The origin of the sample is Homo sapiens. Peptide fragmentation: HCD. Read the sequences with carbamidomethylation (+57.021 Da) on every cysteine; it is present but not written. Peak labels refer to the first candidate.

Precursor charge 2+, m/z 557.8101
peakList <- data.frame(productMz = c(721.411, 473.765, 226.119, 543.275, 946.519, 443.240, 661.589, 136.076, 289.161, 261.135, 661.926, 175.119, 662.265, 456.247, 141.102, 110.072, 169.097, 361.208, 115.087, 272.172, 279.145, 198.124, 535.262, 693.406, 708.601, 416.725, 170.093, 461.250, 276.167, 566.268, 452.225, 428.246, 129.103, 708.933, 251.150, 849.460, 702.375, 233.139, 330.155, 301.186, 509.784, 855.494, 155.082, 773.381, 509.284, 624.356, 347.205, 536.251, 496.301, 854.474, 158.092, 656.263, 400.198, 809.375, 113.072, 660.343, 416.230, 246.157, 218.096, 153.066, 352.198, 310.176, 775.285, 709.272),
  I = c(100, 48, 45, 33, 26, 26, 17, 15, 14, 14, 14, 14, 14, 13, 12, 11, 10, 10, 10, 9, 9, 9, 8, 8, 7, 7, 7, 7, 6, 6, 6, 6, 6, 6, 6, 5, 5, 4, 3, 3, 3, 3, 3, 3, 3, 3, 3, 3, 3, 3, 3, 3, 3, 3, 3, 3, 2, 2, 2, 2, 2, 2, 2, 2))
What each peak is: 175.12 = y1+ +R; 246.16 = y2+ +A; 496.30 = y4+ +HL; 624.36 = y5+ +Q; 721.41 = y6+ +P; 361.21 = y6++; 849.46 = y7+ +Q; 946.52 = y8+ +P; 473.77 = y8++; 509.28 = y9++ +A; 169.10 = b2+ +PA; 158.09 = y1-NH3+; 416.73 = y7-NH3++; 141.10 = a2+; 198.12 = int(PQ-CO); 226.12 = int(PQ); 251.15 = int(HL); 110.07 = immonium H; 509.78 = y9++ 13C
Proposed peptide: PAPQPQHLAR (prob. 99%)
Molecular formula: C49H79N17O13 | Backbone bonds with an ion: 8 of 9 | Protein match: Cleavage stimulation factor subunit 2 tau variant (CSTF2T, Q9H0L4) | Taxon: Homo sapiens | Stretches of unproven order: H7-L8